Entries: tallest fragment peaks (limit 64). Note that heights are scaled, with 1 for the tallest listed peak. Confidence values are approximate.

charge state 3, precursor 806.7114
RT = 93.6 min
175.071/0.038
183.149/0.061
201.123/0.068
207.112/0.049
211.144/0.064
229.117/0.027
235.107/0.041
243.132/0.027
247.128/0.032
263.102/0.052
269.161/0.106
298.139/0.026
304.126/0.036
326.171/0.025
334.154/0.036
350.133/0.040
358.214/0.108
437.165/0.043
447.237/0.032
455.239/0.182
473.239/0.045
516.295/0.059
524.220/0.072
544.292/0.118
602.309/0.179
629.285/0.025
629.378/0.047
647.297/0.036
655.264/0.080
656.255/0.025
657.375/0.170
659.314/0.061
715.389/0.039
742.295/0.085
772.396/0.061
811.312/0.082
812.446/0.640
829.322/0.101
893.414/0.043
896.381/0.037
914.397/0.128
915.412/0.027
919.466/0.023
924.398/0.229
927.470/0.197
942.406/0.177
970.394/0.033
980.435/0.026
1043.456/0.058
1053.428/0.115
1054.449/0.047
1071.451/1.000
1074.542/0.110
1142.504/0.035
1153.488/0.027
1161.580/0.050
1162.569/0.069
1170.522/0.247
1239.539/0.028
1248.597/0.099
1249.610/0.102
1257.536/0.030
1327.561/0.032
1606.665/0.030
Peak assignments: 175.07 -> int(SS); 183.15 -> int(PL-CO); 201.12 -> int(SL); 207.11 -> int(SF-CO); 211.14 -> int(PL); 229.12 -> int(EV); 235.11 -> int(SF); 243.13 -> int(LE); 263.10 -> int(FD); 269.16 -> y2; 326.17 -> int(DPL); 334.15 -> int(FW); 350.13 -> int(SFD); 358.21 -> int(PLF); 437.17 -> int(SSFD); 447.24 -> int(LFW); 455.24 -> y3; 473.24 -> int(FDPL); 524.22 -> b6; 544.29 -> int(PLFW); 602.31 -> y4; 629.29 -> b13++; 655.26 -> b7; 657.38 -> int(PLFWL); 715.39 -> y5; 742.30 -> b8; 811.31 -> b9-H2O; 812.45 -> y6; 829.32 -> b9; 924.40 -> b10-H2O; 927.47 -> y7; 942.41 -> b10; 1043.46 -> a11; 1053.43 -> b11-H2O; 1071.45 -> b11; 1074.54 -> y8; 1153.49 -> b12-NH3; 1161.58 -> y9; 1170.52 -> b12; 1239.54 -> b13-H2O; 1248.60 -> y10; 1249.61 -> y10 iso1; 1257.54 -> b13; 1327.56 -> b14-NH3; 1606.67 -> b16
Leading candidate: TGGNGHMSSLEVSSFDPLFWLH [firm]
Mods: none; Theoretical neutral mass: 2417.1110 Da; Intensity explained: 86%; Bond coverage: 15 of 21; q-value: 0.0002; Species: Sordaria macrospora; Neutral mass: 2417.112 Da

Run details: Taxonomy: Sordaria macrospora. Sample details: strain: R19027 (wild type); genotype: wild type; genome: PRJNA391581; material: mycelium; time: 7 days; medium: BMM liquid medium; method: trypsin digestion, pH 8. Protein cleavage by trypsin.